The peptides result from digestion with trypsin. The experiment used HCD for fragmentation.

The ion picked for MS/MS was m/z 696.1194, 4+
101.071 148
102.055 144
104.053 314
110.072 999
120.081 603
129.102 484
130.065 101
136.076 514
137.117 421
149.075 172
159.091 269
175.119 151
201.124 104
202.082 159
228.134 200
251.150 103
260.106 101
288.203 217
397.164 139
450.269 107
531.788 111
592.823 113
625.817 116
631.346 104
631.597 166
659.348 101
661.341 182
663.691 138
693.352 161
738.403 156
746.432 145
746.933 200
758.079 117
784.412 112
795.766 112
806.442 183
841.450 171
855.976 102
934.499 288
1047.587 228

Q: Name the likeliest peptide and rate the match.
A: MQHLIAREAEAAIYHLQLFEELR [0.99]

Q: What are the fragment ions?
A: 175.12: y1; 288.20: y2; 693.35: y5; 806.44: y6; 934.50: y7; 1047.59: y8; 592.82: y9^2+; 758.08: y19^3+; 795.77: y20^3+; 841.45: y21^3+; 631.35: y21^4+; 260.11: b2; 397.16: b3; 625.82: b11^2+; 661.34: b12^2+; 659.35: b17^3+; 251.15: int. HL; 101.07: immonium Q; 102.06: immonium E; 104.05: immonium M; 110.07: immonium H; 120.08: immonium F; 136.08: immonium Y; 631.60: y21^4+ isotope